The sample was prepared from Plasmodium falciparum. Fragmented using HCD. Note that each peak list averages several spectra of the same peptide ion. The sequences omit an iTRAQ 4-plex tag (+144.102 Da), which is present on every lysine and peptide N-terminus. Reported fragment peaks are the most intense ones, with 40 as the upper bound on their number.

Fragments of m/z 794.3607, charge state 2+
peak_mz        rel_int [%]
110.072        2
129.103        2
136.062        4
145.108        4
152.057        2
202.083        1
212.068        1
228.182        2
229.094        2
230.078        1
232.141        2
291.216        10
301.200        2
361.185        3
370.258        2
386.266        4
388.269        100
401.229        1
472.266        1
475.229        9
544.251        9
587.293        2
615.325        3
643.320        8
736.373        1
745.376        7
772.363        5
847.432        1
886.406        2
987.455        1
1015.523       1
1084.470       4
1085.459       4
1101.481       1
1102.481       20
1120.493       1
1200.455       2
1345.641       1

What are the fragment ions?
388.269 (y2+), 1102.481 (b9-H3PO4+), 291.216 (y1+), 475.229 (b3+), 544.251 (b4-H3PO4+), 643.320 (b5-H3PO4+), 745.376 (prec-H3PO4++), 772.363 (b6-H3PO4+), 145.108 (cleaved tag), 361.185 (b2+), 886.406 (b7-H3PO4+), 370.258 (y2-H2O+), 232.141 (b1+), 1200.455 (b9+), 847.432 (y6+), 1015.523 (y8-H3PO4+), 987.455 (b8-H3PO4+)

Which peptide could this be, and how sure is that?
1. SENS(ph)VENTDPK - almost certain, 99%

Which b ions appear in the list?
b1, b2, b3 and b9.